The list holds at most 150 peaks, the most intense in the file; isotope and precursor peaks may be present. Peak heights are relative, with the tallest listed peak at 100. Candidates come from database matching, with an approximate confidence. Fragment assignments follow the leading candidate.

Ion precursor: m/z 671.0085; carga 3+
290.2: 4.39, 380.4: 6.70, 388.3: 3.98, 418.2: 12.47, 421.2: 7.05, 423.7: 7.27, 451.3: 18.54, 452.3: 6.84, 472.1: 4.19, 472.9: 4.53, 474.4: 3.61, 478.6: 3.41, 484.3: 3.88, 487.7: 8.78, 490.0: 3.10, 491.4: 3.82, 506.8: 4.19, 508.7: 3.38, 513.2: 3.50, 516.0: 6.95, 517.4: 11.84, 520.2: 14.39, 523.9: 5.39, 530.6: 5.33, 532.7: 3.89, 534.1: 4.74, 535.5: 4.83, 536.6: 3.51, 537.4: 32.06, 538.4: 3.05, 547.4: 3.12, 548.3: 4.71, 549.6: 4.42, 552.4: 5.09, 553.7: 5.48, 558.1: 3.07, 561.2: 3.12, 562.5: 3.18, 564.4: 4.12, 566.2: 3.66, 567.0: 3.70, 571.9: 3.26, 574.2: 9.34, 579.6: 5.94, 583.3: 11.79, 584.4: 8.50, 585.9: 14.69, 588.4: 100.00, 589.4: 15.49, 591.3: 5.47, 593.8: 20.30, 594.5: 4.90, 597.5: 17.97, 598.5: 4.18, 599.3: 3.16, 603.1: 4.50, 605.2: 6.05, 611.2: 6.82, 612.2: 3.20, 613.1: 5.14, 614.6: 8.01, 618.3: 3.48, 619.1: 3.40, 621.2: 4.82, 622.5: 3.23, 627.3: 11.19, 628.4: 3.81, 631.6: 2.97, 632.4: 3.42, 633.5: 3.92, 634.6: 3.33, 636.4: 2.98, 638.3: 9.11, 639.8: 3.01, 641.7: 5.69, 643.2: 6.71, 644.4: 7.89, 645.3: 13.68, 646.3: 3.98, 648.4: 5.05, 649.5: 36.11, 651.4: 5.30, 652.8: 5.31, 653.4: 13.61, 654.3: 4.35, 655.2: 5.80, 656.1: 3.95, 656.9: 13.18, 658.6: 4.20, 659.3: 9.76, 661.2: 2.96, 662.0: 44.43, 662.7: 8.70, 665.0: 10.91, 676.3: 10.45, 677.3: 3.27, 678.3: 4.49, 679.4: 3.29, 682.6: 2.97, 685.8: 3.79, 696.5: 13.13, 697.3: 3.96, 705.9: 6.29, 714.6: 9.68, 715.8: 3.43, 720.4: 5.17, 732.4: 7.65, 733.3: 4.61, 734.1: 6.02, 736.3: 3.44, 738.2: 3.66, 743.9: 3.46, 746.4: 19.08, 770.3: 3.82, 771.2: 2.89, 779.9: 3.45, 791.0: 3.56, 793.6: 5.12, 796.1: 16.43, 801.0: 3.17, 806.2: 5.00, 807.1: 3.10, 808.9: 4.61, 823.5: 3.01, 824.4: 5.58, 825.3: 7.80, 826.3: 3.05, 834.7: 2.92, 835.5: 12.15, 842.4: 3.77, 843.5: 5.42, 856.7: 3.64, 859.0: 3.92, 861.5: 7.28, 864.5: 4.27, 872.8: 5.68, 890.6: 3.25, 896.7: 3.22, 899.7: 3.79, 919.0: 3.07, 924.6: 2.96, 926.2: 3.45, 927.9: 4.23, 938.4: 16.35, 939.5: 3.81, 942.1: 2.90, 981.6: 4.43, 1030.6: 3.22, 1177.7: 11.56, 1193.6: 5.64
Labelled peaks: 290.2 [y(2)], 421.2 [y(3)], 520.2 [y(4)], 537.4 [b(8)^2+], 583.3 [y(10)^2+], 593.8 [b(9)^2+], 627.3 [y(11)^2+], 659.3 [y(6)-NH3 or b(10)-H2O^2+], 665.0 [p-H2O^3+], 676.3 [y(6)], 677.3 [y(6) M+1], 746.4 [b(12)^2+], 796.1 [b(13)^2+], 825.3 [y(7)], 826.3 [y(7) M+1], 938.4 [y(8)], 939.5 [y(8) M+1]
Proposed peptides:
* (+304.21)-TAGPQSQVLC(+45.99)GVVMDR | 90%
Chemical formula: C77[13C]7H144N22[15N]2O26S3 | Calculated mass: 2010.0021 Da | Precursor error: +0.8 ppm | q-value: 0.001 | Precursor neutral mass: 2010.004 Da

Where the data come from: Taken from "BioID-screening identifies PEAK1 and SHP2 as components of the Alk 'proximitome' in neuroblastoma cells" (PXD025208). The sample comes from Homo sapiens. The proteins had been digested by trypsin. Instrument used: Orbitrap Fusion Lumos. Fragmentation used: CID. Fragments were measured at unit resolution, so match them within 0.5 m/z.